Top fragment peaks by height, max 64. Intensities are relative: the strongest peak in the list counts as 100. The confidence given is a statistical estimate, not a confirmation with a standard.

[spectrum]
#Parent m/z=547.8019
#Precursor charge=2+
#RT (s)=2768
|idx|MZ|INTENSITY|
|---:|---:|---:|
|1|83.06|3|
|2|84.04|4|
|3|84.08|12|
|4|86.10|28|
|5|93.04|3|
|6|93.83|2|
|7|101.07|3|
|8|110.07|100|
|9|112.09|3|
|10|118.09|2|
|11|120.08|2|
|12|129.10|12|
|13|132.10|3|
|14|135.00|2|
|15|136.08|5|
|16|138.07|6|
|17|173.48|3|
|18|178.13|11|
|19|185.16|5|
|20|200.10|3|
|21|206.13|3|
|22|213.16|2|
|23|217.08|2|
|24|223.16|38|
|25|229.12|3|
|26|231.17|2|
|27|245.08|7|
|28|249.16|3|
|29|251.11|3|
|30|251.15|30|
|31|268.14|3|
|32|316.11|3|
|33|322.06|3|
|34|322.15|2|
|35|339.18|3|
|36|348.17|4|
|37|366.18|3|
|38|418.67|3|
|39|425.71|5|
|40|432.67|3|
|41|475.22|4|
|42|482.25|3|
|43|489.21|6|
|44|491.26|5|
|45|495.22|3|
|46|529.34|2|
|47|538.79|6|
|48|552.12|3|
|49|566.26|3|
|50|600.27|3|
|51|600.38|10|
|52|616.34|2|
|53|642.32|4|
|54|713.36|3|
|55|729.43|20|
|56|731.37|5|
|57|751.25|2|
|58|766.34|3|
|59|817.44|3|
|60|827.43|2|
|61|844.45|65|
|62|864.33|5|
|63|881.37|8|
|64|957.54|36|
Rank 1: HLDEAQRLL 99%
Modifications: none | Precursor mass error: +1.1 ppm | Bond coverage: 7 of 8 | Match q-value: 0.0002 | Measured neutral mass: 1093.589 Da | Order not fixed by the main ion series: Q6-R7
Assigned peaks: 132.10 = y1, 529.34 = y4, 600.38 = y5, 729.43 = y6, 844.45 = y7, 957.54 = y8, 251.15 = b2, 366.18 = b3, 495.22 = b4, 566.26 = b5, 425.71 = b7++, 482.25 = b8++, 827.43 = y7-NH3, 348.17 = b3-H2O, 223.16 = a2, 538.79 = parent-H2O++, 200.10 = int. AQ, 217.08 = int. DE-CO, 229.12 = int. LD, 245.08 = int. DE, 316.11 = int. DEA, 84.04 = immonium E-H2O, 86.10 = immonium L/I, 101.07 = immonium Q, 110.07 = immonium H, 112.09 = immonium R-NH3

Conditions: The biological source of the sample is Homo sapiens. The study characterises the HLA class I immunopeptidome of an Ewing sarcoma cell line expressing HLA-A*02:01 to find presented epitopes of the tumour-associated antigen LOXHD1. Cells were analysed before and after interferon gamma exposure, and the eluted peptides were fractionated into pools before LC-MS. Sample conditions: run type: fraction series; strain: SK-N-MC expressing HLA-A*02:01; material: cells; health: Ewing sarcoma; treatment: interferon gamma; dose: 100 IU/mL; time: 24 h; extract: HLA class I peptides (bb7.2 immunoprecipitation); fraction: 9. Undigested sample; no protease applied. The peptide ions were fragmented by HCD; the mass spectrometer was Orbitrap Fusion.